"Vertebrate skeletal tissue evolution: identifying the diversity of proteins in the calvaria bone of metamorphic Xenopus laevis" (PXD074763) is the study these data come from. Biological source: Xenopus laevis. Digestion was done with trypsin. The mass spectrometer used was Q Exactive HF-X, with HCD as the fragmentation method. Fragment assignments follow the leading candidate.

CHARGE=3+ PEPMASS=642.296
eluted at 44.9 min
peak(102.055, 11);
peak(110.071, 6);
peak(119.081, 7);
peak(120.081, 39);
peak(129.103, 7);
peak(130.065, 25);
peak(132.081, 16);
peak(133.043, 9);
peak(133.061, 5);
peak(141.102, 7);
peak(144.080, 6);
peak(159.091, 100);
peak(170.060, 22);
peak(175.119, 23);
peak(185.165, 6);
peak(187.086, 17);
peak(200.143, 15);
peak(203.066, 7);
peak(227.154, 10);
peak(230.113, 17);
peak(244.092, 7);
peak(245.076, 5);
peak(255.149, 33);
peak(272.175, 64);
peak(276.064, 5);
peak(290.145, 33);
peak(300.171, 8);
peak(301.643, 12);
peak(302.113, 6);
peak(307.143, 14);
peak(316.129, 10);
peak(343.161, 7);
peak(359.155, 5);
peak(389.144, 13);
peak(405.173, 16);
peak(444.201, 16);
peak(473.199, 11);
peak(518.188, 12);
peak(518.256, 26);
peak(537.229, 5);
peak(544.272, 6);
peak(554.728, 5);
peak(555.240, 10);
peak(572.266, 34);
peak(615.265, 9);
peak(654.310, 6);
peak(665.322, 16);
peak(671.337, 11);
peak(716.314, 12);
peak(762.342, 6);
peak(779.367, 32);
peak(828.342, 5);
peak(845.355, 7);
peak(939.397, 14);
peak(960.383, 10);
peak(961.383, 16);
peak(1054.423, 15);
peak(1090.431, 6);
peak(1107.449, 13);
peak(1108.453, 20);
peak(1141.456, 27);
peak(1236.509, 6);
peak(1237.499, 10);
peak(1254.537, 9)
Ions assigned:
175.119 → y1 +R
290.145 → y2 +D
405.173 → y3 +D
518.256 → y4 +L
665.322 → y5 +F
779.367 → y6 +N
939.397 → y7 +C[Carbamidomethyl]
1054.423 → y8 +N[Deamidated]
1141.456 → y9 +S
1254.537 → y10 +L
230.113 → b2 +TQ
359.155 → b3 +E
473.199 → b4 +N
572.266 → b5 +V
671.337 → b6 +V
762.342 → y6-NH3
555.240 → b5-NH3
654.310 → b6-NH3
544.272 → a5
343.161 → int(ENV)
102.055 → immonium E
120.081 → immonium F
133.043 → immonium C(cam)
What it could be:
#1 TQENVVLSN[Deamidated]C[Carbamidomethyl]NFLDDR (prob. 0.99)
Molecular formula: C79H125N23O31S | Measured neutral mass: 1923.866 Da | Order not shown by the fragments: T1-Q2